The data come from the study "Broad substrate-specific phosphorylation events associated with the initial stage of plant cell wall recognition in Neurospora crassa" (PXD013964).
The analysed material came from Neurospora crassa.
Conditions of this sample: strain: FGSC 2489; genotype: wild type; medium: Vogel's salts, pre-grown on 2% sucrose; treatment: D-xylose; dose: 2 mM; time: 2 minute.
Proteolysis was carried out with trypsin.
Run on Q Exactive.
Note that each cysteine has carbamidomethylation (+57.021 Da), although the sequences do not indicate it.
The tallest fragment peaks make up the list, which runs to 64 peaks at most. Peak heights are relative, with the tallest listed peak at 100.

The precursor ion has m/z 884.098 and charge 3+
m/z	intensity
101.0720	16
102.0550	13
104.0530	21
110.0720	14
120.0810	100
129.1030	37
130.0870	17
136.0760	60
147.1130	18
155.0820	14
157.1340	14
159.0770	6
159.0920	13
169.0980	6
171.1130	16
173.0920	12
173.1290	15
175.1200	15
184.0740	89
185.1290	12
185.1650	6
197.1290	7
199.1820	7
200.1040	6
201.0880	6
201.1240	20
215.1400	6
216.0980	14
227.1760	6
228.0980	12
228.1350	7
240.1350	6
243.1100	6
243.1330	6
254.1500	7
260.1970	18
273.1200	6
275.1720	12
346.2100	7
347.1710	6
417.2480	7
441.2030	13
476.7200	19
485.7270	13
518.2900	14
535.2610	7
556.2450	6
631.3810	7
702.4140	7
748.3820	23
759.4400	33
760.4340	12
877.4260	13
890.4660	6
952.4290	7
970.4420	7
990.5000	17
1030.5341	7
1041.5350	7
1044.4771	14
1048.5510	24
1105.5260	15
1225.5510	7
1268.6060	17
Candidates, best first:
  APPSTNM[+15.9949]LFSYFMVGTMGAITAAGAK (leaning)
  APPSTNMLFSYFM[+15.9949]VGTMGAITAAGAK (doubtful)
Localization is not certain.
Protein: Cytochrome b-c1 complex subunit Rieske, mitochondrial (fes-1, P07056); Residues: 62-87; Organism: Neurospora crassa
Ion assignments, taking the likeliest candidate:
120.0810: imm F
136.0760: imm Y
129.1030: y1-H2O
759.4400: y9
1048.5510: y12
104.0530: imm M
201.1240: y2-NH3
147.1130: y1
130.0870: y1-NH3
518.2900: y6
1044.4771: b10-H2O
275.1720: y3
417.2480: y5
702.4140: y8
1030.5341: y12-H2O
346.2100: y4
1225.5510: b11
631.3810: y7
890.4660: y10
200.1040: int AAG
169.0980: b2